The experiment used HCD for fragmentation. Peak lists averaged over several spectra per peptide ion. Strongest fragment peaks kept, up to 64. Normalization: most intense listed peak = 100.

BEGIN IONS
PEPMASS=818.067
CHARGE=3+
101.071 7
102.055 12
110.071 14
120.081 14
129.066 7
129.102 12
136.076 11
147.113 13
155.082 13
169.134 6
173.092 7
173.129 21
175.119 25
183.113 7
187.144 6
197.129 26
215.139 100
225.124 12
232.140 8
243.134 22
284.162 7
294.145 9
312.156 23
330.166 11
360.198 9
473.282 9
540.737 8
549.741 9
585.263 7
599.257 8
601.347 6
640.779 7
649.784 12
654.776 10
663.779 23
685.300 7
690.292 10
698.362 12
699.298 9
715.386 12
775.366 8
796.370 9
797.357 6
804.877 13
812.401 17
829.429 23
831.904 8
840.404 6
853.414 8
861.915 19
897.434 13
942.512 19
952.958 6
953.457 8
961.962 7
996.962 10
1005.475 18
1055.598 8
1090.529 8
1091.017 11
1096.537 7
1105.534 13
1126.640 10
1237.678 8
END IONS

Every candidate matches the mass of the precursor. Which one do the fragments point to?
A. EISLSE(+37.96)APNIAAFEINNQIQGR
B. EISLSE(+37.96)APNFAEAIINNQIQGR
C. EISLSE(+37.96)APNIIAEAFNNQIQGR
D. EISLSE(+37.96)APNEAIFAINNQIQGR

Answer: B (EISLSE(+37.96)APNFAEAIINNQIQGR). Count the b and y ions that match: 13 for A, 15 for B, 12 for C and 13 for D.

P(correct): 99%
Ions assigned: a2 215.139; y1 175.119; b3-18 312.156; y7 829.429; b2 243.134; y8 942.512; y18^2 1005.475; imm F 120.081; y20^2 1105.534; a1 102.055; y6-17 698.362; y6 715.386; b2-18 225.124; b3 330.166; y10 1126.640; y18-17^2 996.962; y4 473.282; y3 360.198; y2 232.140; y17-18^2 iso1 953.457; y11-18 1237.678; y9 1055.598; imm Q 101.071; y17^2 961.962; y20-18^2 1096.537; y5 601.347; y17-18^2 952.958